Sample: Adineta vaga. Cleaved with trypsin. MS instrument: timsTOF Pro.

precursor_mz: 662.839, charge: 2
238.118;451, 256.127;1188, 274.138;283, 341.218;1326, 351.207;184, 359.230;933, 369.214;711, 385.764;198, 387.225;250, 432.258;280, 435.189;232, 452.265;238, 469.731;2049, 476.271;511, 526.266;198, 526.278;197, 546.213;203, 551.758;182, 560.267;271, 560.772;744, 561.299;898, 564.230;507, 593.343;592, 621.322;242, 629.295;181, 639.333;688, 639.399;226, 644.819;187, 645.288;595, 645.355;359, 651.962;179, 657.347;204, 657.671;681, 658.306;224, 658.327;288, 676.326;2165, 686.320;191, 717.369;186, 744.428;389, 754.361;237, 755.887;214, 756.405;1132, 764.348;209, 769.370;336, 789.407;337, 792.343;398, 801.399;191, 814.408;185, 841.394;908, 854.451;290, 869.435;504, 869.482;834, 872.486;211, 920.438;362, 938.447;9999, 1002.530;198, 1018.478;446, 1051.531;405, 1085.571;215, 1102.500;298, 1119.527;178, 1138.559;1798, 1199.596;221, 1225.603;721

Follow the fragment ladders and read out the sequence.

The neutral mass of the precursor (m/z 662.839, 2+) is 1323.663 Da.

Starting from water plus a proton (19.018), the y series reads from the C-terminus:
y? 476.271: +457.253 = an unassigned stretch
y? 639.333: +163.062 = Y
y? 754.361: +115.028 = D
y? 841.394: +87.033 = S
y? 938.447: +97.053 = P
y? 1051.531: +113.084 = L/I
y? 1138.559: +87.028 = S
y? 1225.603: +87.044 = S
From: last y ion; to: whole peptide (MH+); difference: 99.07 = V

b ladder, starting at 1.007 for a proton, read from the N-terminus:
b? 274.138: +273.131 = possibly C(+57.02) + L/I, or S + W
b? 387.225: +113.087 = L/I

Sequence with mass gaps: VSSLPSDY(457.253 Da). L is written for L/I.

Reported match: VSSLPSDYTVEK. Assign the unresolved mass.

TVEK accounts for the 457.253 gap (calc. 457.254).
Total: 1323.656 Da calculated, 1323.663 Da from the precursor.

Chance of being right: 99%
Peaks accounted for: b3-H2O+ = 256.13 | b3+ = 274.14 | a4+ = 359.23 | b4-H2O+ = 369.21 | b4+ = 387.23 | y8++ = 469.73 | y4+ = 476.27 | y9++ = 526.27 | y10-H2O++ = 560.77 | internal PSDYT = 564.23 | y5-H2O+ = 621.32 | y5+ = 639.33 | y6+ = 754.36 | y7+ = 841.39 | y8-H2O+ = 920.44 | y8+ = 938.45 | y9+ = 1051.53 | y10+ = 1138.56 | y11+ = 1225.60